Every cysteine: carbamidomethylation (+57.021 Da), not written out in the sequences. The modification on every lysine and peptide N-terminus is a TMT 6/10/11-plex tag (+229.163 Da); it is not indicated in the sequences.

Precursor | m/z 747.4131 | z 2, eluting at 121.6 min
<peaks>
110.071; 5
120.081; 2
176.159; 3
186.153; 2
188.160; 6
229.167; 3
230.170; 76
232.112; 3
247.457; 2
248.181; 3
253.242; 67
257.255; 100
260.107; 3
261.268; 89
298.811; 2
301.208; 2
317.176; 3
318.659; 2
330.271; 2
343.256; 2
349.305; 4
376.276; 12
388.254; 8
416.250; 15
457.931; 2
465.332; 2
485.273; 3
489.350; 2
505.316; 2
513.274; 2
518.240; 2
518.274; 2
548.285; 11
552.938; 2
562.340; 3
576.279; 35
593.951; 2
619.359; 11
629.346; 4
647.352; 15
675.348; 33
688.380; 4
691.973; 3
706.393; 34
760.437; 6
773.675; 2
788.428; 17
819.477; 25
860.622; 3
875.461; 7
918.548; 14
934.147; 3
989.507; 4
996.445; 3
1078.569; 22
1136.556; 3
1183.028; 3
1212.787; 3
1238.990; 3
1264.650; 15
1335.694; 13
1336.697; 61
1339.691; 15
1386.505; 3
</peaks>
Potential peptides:
- WCVISGGEK [99%]
Formula: C61[13C]8H110N14[15N]2O18S; Monoisotopic mass: 1492.8114 Da; Intensity explained: 43%; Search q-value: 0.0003; Organism: Mytilus galloprovincialis; Neutral mass: 1492.812 Da; Order not fixed by the main ion series: none
Fragment ions:
230.170,cleaved tag
376.276,y1
388.254,a1
416.250,b1
505.316,y2
548.285,a2
562.340,y3
576.279,b2
619.359,y4
647.352,a3
675.348,b3
688.380,y5-H2O
706.393,y5
760.437,a4
788.428,b4
819.477,y6
875.461,b5
918.548,y7
989.507,b7
1078.569,y8

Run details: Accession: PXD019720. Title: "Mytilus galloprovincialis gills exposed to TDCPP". The origin of the sample is Mytilus galloprovincialis. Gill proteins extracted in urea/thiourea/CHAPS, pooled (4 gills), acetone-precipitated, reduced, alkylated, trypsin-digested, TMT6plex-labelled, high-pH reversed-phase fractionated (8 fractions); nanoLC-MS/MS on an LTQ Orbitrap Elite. Recorded for this sample: run type: fraction series; material: gills; mixed conditions: control, solvent control (acetone) and TDCPP 10 µg/L at 7 and 28 days; extract: high pH reversed-phase peptide fraction; fraction: fraction 6. Peptides were generated by digestion with trypsin. MS used: LTQ Orbitrap Elite.